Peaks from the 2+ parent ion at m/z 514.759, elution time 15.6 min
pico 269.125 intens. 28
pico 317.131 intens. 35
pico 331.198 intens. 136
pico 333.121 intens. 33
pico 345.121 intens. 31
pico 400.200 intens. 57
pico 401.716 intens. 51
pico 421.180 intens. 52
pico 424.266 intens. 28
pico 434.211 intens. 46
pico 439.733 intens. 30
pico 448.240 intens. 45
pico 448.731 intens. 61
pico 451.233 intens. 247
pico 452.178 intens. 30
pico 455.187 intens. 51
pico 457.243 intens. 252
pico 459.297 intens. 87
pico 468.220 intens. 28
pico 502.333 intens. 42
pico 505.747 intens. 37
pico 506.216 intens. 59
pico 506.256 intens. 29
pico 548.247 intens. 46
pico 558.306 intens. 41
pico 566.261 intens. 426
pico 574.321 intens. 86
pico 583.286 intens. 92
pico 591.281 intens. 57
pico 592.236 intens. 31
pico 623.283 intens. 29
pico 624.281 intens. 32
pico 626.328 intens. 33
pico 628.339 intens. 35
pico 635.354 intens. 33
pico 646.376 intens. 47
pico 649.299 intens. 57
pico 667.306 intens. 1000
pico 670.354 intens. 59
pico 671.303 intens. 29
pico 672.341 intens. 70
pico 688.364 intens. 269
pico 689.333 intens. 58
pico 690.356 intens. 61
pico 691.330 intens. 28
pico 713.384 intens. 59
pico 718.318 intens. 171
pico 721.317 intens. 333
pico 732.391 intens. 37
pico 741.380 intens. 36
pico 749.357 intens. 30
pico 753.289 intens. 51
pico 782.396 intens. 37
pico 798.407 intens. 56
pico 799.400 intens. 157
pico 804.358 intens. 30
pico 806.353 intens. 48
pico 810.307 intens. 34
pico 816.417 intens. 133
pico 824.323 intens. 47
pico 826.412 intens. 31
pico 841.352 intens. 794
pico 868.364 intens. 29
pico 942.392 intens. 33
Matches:
* DPQNDKPSK | 99%
Modifications: none; Calculated mass: 1027.4934 Da; Protein: Actin-related protein 2/3 complex subunit 3 (ARPC3, O15145); Residues: 150-158; Residues the ladder does not order: P7-K9
Fragment ions:
  688.364 y6
  457.243 y8²⁺
  799.400 y7-NH3
  331.198 y3
  816.417 y7
  583.286 int PQNDK
  459.297 y4
  574.321 y5
  448.731 y8-NH3²⁺
  670.354 y6-H2O
  400.200 y7-NH3²⁺
  798.407 y7-H2O
  455.187 b4
  448.240 y8-H2O²⁺
  505.747 p-H2O²⁺

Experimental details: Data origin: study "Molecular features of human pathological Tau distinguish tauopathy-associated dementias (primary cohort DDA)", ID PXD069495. Origin (species): Homo sapiens. The sample was digested using trypsin. What were the spectra measured on? timsTOF Pro.